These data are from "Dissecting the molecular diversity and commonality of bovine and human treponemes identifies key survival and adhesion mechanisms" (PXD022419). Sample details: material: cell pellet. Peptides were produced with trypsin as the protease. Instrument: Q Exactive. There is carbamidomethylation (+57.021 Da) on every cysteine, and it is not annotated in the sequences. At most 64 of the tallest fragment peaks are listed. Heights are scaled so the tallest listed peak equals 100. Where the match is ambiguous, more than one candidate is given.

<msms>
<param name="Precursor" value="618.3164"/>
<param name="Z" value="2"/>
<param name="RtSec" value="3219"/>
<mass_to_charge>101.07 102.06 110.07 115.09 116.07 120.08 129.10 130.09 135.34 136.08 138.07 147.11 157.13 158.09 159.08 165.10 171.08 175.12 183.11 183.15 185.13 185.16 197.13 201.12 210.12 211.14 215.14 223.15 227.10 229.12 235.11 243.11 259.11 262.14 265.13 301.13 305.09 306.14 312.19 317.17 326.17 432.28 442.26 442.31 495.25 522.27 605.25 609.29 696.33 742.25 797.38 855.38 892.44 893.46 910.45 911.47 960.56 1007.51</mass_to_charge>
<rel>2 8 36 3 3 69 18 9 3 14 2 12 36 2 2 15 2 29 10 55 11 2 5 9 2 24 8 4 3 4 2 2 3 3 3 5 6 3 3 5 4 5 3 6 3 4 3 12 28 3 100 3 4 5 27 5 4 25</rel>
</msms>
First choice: LDPLTSSFAER
Estimated confidence: 0.99
Not ruled out: n/a
Modified residues: none | Error: -0.9 ppm | Explained intensity: 63% | Bond coverage: 7 of 10 | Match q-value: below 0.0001 | Protein: RNA polymerase sigma-54 factor (HMPREF9195_00976, A0AA87NQW6) | Protein positions: 120-130 | Measured neutral mass: 1234.618 Da
Assignments: 102.06 (imm E), 120.08 (imm F), 158.09 (y1-NH3), 175.12 (y1), 183.15 (internal-PL-CO), 197.13 (internal-LT-H2O), 201.12 (a2), 211.14 (internal-PL), 215.14 (internal-LT), 229.12 (b2), 235.11 (internal-SF), 306.14 (internal-SFA), 312.19 (internal-PLT), 326.17 (b3), 495.25 (y9-H2O^2+), 522.27 (y4), 609.29 (y5), 696.33 (y6), 797.38 (y7), 892.44 (y8-H2O), 910.45 (y8), 1007.51 (y9)